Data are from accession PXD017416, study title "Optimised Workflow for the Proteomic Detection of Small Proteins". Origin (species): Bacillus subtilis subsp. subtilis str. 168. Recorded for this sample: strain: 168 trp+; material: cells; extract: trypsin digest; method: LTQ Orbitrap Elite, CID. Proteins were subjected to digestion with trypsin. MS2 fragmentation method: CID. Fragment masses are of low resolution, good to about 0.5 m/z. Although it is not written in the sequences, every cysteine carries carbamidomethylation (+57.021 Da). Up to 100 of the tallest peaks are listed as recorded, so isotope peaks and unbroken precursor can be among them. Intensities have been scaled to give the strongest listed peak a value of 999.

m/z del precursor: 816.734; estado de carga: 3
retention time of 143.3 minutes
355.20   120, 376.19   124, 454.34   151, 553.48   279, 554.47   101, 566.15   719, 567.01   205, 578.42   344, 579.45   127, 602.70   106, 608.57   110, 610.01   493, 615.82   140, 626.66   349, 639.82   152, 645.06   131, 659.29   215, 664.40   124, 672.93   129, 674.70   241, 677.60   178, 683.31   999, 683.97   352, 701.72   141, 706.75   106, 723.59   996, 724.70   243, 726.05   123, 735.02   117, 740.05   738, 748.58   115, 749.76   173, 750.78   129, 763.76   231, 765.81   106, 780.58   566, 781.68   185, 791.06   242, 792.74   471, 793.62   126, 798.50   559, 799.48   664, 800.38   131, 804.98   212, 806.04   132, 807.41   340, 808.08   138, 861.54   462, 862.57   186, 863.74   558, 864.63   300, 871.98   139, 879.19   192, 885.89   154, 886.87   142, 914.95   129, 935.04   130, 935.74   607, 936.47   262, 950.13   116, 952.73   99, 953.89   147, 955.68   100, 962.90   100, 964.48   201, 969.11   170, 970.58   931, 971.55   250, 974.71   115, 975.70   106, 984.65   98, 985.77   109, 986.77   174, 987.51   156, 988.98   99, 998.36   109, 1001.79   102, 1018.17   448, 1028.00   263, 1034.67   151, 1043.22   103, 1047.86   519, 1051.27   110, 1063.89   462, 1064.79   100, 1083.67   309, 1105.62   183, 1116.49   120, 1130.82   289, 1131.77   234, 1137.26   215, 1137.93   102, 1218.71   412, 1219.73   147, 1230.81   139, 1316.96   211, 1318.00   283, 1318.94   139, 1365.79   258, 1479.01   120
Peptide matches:
1) DLLHDPDIDAIFICSPTAVHAQ - 99%
PTMs: only the fixed ones
Molecular formula: C108H166N28O35S
Calculated monoisotopic mass: 2447.1791 Da
Matched intensity: 33%
Cleavages seen: 9 of 21
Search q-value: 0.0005
Source protein: Uncharacterized oxidoreductase YrbE (yrbE, O05389)
Protein positions: 60-81
Residues the ladder does not order: D1-H4, D5-D9, C14-S15, P16-A18, H20-Q22
Assignments: y3 = 355.20, y4 = 454.34, b10++ = 553.48, b11++ = 610.01, b12++ = 683.31, y7 = 723.59, y7 13C = 724.70, b13++ = 740.05, b15++ = 863.74, y9 = 970.58, y9 13C = 971.55, y18++ = 985.77, b18++ = 998.36, b9 = 1034.67, b19++ = 1047.86, y10 = 1083.67, b10 = 1105.62, b11 = 1218.71, b11 13C = 1219.73, y11 = 1230.81, b12 = 1365.79